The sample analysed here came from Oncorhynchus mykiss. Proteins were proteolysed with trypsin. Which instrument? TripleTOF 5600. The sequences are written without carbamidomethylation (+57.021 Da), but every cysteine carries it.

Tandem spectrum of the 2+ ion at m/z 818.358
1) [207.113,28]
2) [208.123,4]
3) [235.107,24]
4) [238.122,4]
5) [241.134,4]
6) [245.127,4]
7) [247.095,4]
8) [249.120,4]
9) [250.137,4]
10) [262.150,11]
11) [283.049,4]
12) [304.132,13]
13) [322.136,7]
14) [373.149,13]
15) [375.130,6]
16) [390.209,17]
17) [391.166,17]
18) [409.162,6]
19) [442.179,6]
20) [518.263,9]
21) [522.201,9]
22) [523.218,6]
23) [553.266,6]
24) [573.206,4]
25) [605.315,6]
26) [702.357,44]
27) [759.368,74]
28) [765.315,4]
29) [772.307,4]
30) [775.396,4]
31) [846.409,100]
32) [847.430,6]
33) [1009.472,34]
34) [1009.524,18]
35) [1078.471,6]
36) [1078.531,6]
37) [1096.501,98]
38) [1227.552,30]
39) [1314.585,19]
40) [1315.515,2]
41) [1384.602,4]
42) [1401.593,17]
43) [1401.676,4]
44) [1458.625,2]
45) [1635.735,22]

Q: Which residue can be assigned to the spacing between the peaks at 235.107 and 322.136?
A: The residue mass of serine (S) is 87.032, which matches the gap of 87.029.

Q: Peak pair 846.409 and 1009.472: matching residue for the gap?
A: Gap of 163.063 observed, consistent with residue mass 163.063 for tyrosine (Y).

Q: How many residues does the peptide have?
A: The peptide has 16 residues.

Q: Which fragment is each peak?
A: y9 (846.409) | y11 (1096.501) | y8 (759.368) | y7 (702.357) | y10 (1009.472) | y12 (1227.552) | a2 (207.113) | b2 (235.107) | y13 (1314.585) | y4 (390.209) | b4-H2O (391.166) | y14 (1401.593) | b3-H2O (304.132) | y2 (262.150) | y5 (518.263) | b5-H2O (522.201) | b3 (322.136) | y11-H2O (1078.471) | y2-NH3 (245.127) | b7-H2O (772.307) | y14-NH3 (1384.602)

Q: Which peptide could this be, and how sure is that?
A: SFSSMSYSGPSQGASR
Confidence: confident, 99%